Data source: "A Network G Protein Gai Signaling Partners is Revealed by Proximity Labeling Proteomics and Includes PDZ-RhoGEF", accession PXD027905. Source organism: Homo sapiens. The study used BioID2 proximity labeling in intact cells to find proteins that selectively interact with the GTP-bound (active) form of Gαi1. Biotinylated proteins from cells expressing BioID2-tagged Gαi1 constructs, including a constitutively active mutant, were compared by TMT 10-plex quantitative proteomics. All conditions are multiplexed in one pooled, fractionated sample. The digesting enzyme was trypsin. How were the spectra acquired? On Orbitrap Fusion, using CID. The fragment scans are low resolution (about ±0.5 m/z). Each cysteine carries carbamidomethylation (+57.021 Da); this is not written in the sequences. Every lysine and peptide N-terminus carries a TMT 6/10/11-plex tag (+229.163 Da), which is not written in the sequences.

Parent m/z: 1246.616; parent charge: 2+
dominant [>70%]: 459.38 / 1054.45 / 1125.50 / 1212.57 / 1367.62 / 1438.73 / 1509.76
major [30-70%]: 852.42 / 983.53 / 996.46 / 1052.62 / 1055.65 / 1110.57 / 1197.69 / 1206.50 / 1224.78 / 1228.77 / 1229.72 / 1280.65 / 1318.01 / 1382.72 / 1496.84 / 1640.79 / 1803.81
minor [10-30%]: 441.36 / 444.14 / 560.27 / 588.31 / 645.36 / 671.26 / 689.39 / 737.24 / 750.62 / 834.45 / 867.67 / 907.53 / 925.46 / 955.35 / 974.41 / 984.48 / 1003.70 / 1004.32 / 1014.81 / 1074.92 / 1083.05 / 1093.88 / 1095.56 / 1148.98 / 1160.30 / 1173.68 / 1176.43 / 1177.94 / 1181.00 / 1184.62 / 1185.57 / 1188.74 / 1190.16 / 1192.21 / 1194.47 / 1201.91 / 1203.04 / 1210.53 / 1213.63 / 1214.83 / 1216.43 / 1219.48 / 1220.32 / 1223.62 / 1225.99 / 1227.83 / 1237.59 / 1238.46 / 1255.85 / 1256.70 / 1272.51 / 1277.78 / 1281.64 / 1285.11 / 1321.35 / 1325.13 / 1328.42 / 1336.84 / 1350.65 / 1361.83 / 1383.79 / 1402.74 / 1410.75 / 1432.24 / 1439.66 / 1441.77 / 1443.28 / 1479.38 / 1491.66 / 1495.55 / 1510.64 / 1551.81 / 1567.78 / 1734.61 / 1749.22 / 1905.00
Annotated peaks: 459.38 -> y(4), 737.24 -> y(6), 925.46 -> y(8), 996.46 -> y(9), 1110.57 -> y(10), 1223.62 -> y(11), 1280.65 -> y(12), 1367.62 -> y(13), 1438.73 -> y(14), 1509.76 -> y(15), 1640.79 -> y(16), 1803.81 -> y(17), 1905.00 -> y(18), 588.31 -> b(4), 689.39 -> b(5), 852.42 -> b(6), 983.53 -> b(7), 1054.45 -> b(8), 1125.50 -> b(9), 1212.57 -> b(10), 1382.72 -> b(12), 1496.84 -> b(13), 1567.78 -> b(14), 441.36 -> y(4)-H2O, 1350.65 -> y(13)-NH3, 834.45 -> b(6)-H2O, 1184.62 -> a(10), 1237.59 -> parent-H2O 2+, 984.48 -> b(7) iso1, 1055.65 -> b(8) iso1, 1213.63 -> b(10) iso1, 1281.64 -> y(12) iso1, 1383.79 -> b(12) iso1, 1439.66 -> y(14) iso1, 1510.64 -> y(15) iso1
Best candidate: TIGSTYMAASGLNASTYDQVGR
Confidence: near certain
Not ruled out: none close
Modified residues: only the fixed ones
Explained intensity: 51%
Bonds covered: 13 of 21
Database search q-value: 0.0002
Organism: Homo sapiens